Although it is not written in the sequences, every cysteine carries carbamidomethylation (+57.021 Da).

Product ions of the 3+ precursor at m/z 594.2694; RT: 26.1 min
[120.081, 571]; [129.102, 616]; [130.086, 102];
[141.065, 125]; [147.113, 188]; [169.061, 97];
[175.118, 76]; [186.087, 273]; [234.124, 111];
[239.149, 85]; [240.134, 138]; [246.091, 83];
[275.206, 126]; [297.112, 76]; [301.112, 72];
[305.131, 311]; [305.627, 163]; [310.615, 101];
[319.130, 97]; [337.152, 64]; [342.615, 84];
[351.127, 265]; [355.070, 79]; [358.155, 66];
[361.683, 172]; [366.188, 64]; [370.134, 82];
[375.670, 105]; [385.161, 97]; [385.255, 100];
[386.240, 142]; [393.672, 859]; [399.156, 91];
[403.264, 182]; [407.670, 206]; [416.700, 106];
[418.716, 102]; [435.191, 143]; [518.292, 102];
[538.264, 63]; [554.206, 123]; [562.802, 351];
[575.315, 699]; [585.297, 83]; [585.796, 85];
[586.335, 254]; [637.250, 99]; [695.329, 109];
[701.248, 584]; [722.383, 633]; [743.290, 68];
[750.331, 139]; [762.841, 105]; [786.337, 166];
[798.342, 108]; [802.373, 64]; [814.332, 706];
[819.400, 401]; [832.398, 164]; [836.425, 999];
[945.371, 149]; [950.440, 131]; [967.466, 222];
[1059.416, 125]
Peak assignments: 120.08: imm. F | 129.10: y1-H2O | 130.09: y1-NH3 | 147.11: y1 | 169.06: b2-NH3 | 186.09: b2 | 246.09: int(MN) | 275.21: y2 | 301.11: int(GDQ) | 342.62: b6-NH3(2+) | 351.13: b6(2+) | 385.26: y3-H2O | 386.24: y3-NH3 | 399.16: b7-NH3(2+) | 403.26: y3 | 407.67: b7(2+) | 418.72: y7(2+) | 518.29: y4 | 575.32: y5 | 637.25: b6-CH4SO | 701.25: b6 | 722.38: y6 | 750.33: b7-CH4SO | 762.84: y12(2+) | 786.34: a7 | 814.33: b7 | 819.40: y7-NH3 | 836.43: y7 | 945.37: b8 | 950.44: y8-NH3 | 967.47: y8 | 1059.42: b9
Candidates:
- ANAHCM[+15.9949]LMNFGDQKK - secure, 99%
PTMs: oxidation on M6; Calculated monoisotopic mass: 1779.7855 Da; Explained intensity: 65%; Bond coverage: 11 of 14; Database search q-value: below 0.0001; Order taken from the database: A1-N2, H4-M6

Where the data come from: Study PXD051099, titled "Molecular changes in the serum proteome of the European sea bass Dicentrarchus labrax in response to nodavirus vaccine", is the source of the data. Taxon: Dicentrarchus labrax. Sample conditions: material: blood serum. Digestion protease: trypsin. Data acquired on Orbitrap Exploris 480.